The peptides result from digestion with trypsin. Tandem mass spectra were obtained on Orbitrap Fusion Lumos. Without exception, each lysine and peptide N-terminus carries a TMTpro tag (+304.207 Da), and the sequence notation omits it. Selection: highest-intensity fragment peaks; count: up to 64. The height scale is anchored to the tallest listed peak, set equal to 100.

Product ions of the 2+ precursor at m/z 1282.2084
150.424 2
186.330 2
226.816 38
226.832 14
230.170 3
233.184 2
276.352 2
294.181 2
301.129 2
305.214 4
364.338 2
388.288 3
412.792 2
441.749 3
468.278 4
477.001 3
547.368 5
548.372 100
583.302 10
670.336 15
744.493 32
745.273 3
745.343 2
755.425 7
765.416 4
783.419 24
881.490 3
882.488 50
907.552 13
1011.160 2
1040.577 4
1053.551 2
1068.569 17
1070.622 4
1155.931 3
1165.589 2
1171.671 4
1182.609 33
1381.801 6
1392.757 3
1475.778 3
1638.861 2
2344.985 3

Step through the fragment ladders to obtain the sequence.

Given a precursor m/z of 1282.2084 and a charge of 2+, the neutral mass equals 2562.402 Da.

Beginning at water plus a proton (19.018), read the y ions from the C-terminus:
y2 548.372: +529.354 = a mass that would fit K(+304.21) + P
y4 744.493: +196.121 = a mass that would fit P + V
y5 907.552: +163.059 = Y
y6 1070.622: +163.070 = Y
y7 1171.671: +101.049 = T
y9 1381.801: +210.130 = a mass that would fit L/I + P
The last y ion falls 1181.61 short of MH+, which corresponds to an unread stretch

b-ion series, N-terminus onward, starting at 1.007 (a proton):
b1 468.278: +467.271 = Y with the terminal +304.21
b2 583.302: +115.024 = D
b3 670.336: +87.034 = S
b4 783.419: +113.083 = L/I
b5 882.488: +99.069 = V
b6 1068.569: +186.081 = W
b7 1182.609: +114.040 = N
b9 1392.757: +210.148 = a mass that would fit L/I + P

The steps fix YDSLVWN<210.148>TYY<196.121><529.354>, where a mass stands for residues that they leave open. Any L could be I.

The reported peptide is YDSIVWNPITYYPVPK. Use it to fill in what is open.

210.148: PI, 210.137 by calculation
196.121: PV, 196.121 by calculation
529.354: PK[TMTpro], 529.355 by calculation
Whole peptide: calculated 2562.402 Da, measured 2562.402.

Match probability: 99%
Assigned peaks: PVP internal = 294.18 | WN internal = 301.13 | cleaved tag = 305.21 | b1 = 468.28 | y2 = 548.37 | b2 = 583.30 | b3 = 670.34 | y4 = 744.49 | a4 = 755.43 | b4-H2O = 765.42 | b4 = 783.42 | b5 = 882.49 | y5 = 907.55 | a6 = 1040.58 | b6 = 1068.57 | y6 = 1070.62 | b7-NH3 = 1165.59 | y7 = 1171.67 | b7 = 1182.61 | y9 = 1381.80 | b9 = 1392.76 | b10-H2O = 1475.78 | b11-H2O = 1638.86